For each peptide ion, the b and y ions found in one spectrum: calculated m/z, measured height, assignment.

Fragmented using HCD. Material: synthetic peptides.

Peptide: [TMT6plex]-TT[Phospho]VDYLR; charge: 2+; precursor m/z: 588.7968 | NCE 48
175.119|100 = y1
451.266|74 = y3
331.218|16 = b1
288.203|11 = y2
566.293|6 = y4
665.362|5 = y5
726.327|3 = b4
512.232|2 = b2

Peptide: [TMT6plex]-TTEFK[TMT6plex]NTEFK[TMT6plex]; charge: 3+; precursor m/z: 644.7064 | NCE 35
376.276|100 = y1
523.344|100 = y2
533.321|80 = b5 2+
561.308|80 = b3
686.405|80 = y7 2+
705.387|80 = b8 2+
801.451|80 = y9 2+
867.477|80 = y5
331.218|60 = b1
590.342|40 = b6 2+
640.866|40 = b7 2+
652.387|40 = y3
708.377|40 = b4
750.927|40 = y8 2+
753.434|40 = y4
778.922|40 = b9 2+
432.266|20 = b2

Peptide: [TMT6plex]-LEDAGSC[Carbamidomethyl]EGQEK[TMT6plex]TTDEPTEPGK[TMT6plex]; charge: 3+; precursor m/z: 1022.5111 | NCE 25
530.350|100 = y3
587.324|50 = b3
986.536|50 = y7
1040.499|50 = b15 2+

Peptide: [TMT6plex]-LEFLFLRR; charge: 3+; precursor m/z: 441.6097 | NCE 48
472.297|100 = b2
175.119|79 = y1
343.254|58 = b1
444.304|35 = y3
591.373|20 = y4
619.365|20 = b3
426.266|4 = y6 2+
704.457|4 = y5
296.190|3 = y4 2+
732.449|3 = b4
222.656|2 = y3 2+
331.220|2 = y2
352.732|2 = y5 2+
490.787|1 = y7 2+

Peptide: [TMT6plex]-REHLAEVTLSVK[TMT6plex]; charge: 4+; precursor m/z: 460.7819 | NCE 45
376.276|100 = y1
483.272|100 = b6 2+
418.751|53 = b5 2+
383.232|37 = b4 2+
562.376|36 = y3
326.690|34 = b3 2+
475.344|28 = y2
965.537|14 = b6
652.373|12 = b3
386.271|10 = b1
532.806|10 = b7 2+
258.161|6 = b2 2+
515.314|5 = b2
675.460|4 = y4
836.494|4 = b5
765.457|3 = b4
583.330|2 = b8 2+
193.639|1 = b1 2+
238.176|1 = y2 2+

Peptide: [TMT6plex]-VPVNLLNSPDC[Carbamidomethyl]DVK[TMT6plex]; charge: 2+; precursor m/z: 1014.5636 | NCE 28
329.239|100 = b1
850.448|43 = y13 2+
475.344|39 = y2
962.481|29 = y6
1699.889|26 = y13
1163.556|23 = y8
376.276|19 = y1
750.402|18 = y4
752.487|17 = b5
1049.513|15 = y7
1276.641|15 = y9
1066.646|12 = b8
1553.783|12 = b12
865.571|11 = b6
1278.725|11 = b10
979.614|9 = b7
525.360|7 = b3
639.403|7 = b4
1389.724|6 = y10
1503.767|6 = y11
590.371|3 = y3
426.291|2 = b2

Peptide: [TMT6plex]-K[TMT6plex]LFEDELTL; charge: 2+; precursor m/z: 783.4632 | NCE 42
546.329|100 = b5 2+
610.850|35 = b6 2+
488.815|9 = b4 2+
1091.650|9 = b5
233.150|8 = y2
587.428|8 = b1
667.392|4 = b7 2+
1220.693|4 = b6
132.102|3 = y1
700.512|3 = b2
847.581|2 = b3
976.623|1 = b4

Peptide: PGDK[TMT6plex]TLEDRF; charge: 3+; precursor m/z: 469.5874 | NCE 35
655.351|100 = y9 2+
566.257|29 = y4
569.327|27 = y7 2+
322.187|26 = y2
314.187|23 = b4 2+
626.840|21 = y8 2+
437.214|19 = y3
270.108|18 = b3
679.341|18 = y5
780.389|18 = y6
155.081|9 = b2
364.711|5 = b5 2+
166.086|3 = y1
421.253|3 = b6 2+
485.774|2 = b7 2+

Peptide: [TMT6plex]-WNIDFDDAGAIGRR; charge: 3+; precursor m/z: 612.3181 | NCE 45
530.292|100 = b2
175.119|87 = y1
350.714|71 = y7 2+
758.403|55 = b4
416.250|38 = b1
408.228|18 = y8 2+
643.377|18 = b3
315.196|16 = y6 2+
539.275|9 = y10 2+
251.166|6 = y4 2+
286.685|6 = y5 2+
629.384|6 = y6
700.421|6 = y7
501.326|5 = y4
1020.499|4 = b6
1135.526|4 = b7
194.624|3 = y3 2+
331.220|3 = y2
572.363|3 = y5
815.448|3 = y8
465.741|2 = y9 2+
905.472|2 = b5
1263.584|2 = b9
166.114|1 = y2 2+
596.789|1 = y11 2+

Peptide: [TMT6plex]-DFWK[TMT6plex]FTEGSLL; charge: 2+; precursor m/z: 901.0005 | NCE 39
345.197|100 = b1
735.395|61 = b8 2+
778.911|56 = b9 2+
706.884|53 = b7 2+
492.266|52 = b2
678.345|35 = b3
591.839|33 = b5 2+
642.363|31 = b6 2+
835.453|9 = b10 2+
1123.656|9 = y8
1035.603|7 = b4
245.186|6 = y2
1456.804|4 = y10
1182.671|3 = b5
1309.735|3 = y9

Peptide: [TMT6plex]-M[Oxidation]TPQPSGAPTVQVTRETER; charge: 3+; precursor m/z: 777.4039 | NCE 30
926.979|100 = y17 2+
175.119|30 = y1
814.424|28 = y15 2+
977.503|27 = y18 2+
1078.546|21 = b18 2+
478.253|19 = b2
703.365|17 = b4
1015.508|14 = b8
377.206|12 = b1
658.352|10 = y11 2+
405.209|9 = y3
963.501|8 = b16 2+
534.252|4 = y4
722.381|4 = y13 2+
944.471|4 = b7
878.453|3 = y16 2+
304.162|2 = y2
693.870|2 = y12 2+
887.449|2 = b6
898.980|2 = b15 2+
1315.696|2 = y11

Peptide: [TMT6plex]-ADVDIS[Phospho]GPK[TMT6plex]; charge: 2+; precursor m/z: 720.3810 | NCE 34
630.330|100 = b4
416.234|78 = b2
530.350|47 = y3
473.328|25 = y2
376.276|22 = y1
301.207|19 = b1
515.303|17 = b3
743.414|15 = b5

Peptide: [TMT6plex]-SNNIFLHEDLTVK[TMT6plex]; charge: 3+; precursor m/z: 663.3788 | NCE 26
650.330|100 = b9 2+
918.525|82 = b6
576.392|73 = y3
592.817|73 = b8 2+
376.276|64 = y1
535.806|64 = y7 2+
804.503|64 = y5
933.545|64 = y6
528.295|55 = b7 2+
658.372|55 = b4
706.872|55 = b10 2+
475.344|45 = y2
805.441|45 = b5
689.476|36 = y4
757.396|18 = b11 2+
1070.604|18 = y7
545.288|9 = b3
592.348|9 = y8 2+

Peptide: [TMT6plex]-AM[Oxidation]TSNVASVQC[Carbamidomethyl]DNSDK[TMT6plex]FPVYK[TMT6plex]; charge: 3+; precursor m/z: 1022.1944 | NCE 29
620.397|100 = y6 2+
735.460|82 = y4
778.448|60 = y9 2+
376.276|35 = y1
539.339|32 = y2
882.529|26 = y5
1108.575|23 = y15 2+
1165.562|23 = b17 2+
1258.646|19 = y18 2+
301.207|17 = b1
1092.027|16 = b16 2+
849.434|13 = b6
980.006|13 = y12 2+
1007.503|13 = b8
1073.056|13 = y14 2+
915.977|12 = y11 2+
1509.688|12 = b12
721.426|11 = y8 2+
750.365|11 = b5
920.471|10 = b7
1239.786|10 = y6
1106.571|9 = b9
1309.170|9 = y19 2+
835.961|8 = y10 2+
1215.130|8 = y17 2+
1825.789|8 = b15
448.243|7 = b2
1029.540|7 = y13 2+
1158.109|7 = y16 2+
1263.622|7 = b19 2+
1345.154|7 = b20 2+
677.910|6 = y7 2+
1234.630|5 = b10
1555.888|5 = y9
549.290|4 = b3
636.322|4 = b4
1382.688|4 = y20 2+
1670.915|4 = y10
1830.946|4 = y11
638.407|3 = y3
1354.813|3 = y7
1441.846|3 = y8
1959.005|3 = y12